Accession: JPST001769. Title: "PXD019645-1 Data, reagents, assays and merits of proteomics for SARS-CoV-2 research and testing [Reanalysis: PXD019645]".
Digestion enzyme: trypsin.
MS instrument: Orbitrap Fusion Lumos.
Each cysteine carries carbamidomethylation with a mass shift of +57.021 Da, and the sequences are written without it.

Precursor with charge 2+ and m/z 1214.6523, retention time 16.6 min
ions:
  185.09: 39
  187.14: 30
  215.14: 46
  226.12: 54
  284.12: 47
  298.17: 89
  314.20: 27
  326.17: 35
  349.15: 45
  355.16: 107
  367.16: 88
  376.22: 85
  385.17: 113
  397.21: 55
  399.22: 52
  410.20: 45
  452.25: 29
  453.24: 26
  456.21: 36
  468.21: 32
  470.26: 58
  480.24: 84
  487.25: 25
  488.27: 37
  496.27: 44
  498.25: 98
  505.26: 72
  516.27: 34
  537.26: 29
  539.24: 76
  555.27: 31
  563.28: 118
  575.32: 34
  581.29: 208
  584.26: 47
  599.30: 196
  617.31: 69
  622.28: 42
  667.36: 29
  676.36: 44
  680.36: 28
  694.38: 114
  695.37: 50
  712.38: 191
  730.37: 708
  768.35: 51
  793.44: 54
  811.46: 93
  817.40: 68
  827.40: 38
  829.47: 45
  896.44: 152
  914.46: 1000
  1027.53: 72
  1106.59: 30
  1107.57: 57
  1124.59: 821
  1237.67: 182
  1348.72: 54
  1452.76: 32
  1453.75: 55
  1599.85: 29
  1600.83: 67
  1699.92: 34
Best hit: EATTLTIVFSQLPLPSPQETQK
Match probability: 99%
Formula: C109H178N26O36
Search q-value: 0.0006
Precursor neutral mass: 2427.290 Da
Order not fixed by the main ion series: E1-L5, I7-V8, S10-Q11, P17-Q18, T20-K22
Interpreted peaks: y8 at 914.46 | y10 at 1124.59 | y6 at 730.37 | b6-H2O at 599.30 | y11 at 1237.67 | y8-H2O at 896.44 | b4-H2O at 385.17 | internal PQE at 355.16 | b5-H2O at 498.25 | b8-H2O at 811.46 | internal LPS at 298.17 | y3 at 376.22 | internal PSPQE at 539.24 | y4 at 505.26 | y9 at 1027.53 | b6 at 617.31 | y7 at 817.40 | y10-NH3 at 1107.57 | y13 iso1 at 1453.75 | internal PQ at 226.12 | y12-NH3 at 1348.72 | b3-H2O at 284.12 | internal TL at 215.14 | b8 at 829.47 | internal PS at 185.09 | a5 at 488.27 | internal PQET at 456.21 | b5 at 516.27 | y13 at 1452.76 | y10-H2O at 1106.59 | internal TL-CO at 187.14 | y14 at 1599.85 | internal TIV at 314.20 | y4-H2O at 487.25